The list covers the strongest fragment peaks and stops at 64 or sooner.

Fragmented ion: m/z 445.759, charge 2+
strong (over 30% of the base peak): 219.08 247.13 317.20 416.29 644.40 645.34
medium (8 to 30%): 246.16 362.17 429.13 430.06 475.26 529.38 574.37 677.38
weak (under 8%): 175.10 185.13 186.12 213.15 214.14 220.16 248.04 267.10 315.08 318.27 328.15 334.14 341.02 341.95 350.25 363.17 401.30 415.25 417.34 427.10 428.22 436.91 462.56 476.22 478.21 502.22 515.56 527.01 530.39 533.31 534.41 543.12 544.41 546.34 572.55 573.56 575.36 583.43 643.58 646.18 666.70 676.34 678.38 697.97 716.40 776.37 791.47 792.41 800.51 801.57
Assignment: VFDLVAAR
Reliability: 99%
Elemental formula: C41H67N11O11
Share of listed intensity explained: 64%
Cleavages seen: 7 of 7
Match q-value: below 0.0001
Order not shown by the fragments: none
Annotation:
- y6, 644.40
- a2, 219.08
- b2, 247.13
- y4, 416.29
- y3, 317.20
- b3, 362.17
- b5, 574.37
- b4, 475.26
- y5, 529.38
- y2, 246.16
- b5 isotope, 575.36
- y4 isotope, 417.34
- y7, 791.47
- b4 isotope, 476.22
- a5, 546.34
- y5 isotope, 530.39
- b3 isotope, 363.17
- y1, 175.10
- b7, 716.40
- a3, 334.14
- y7 isotope, 792.41

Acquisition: Sample from Cutibacterium granulosum DSM 20700. Digest: trypsin. Acquisition: CID on Orbitrap Fusion Lumos. Fragments were measured at unit resolution, so match them within 0.5 m/z.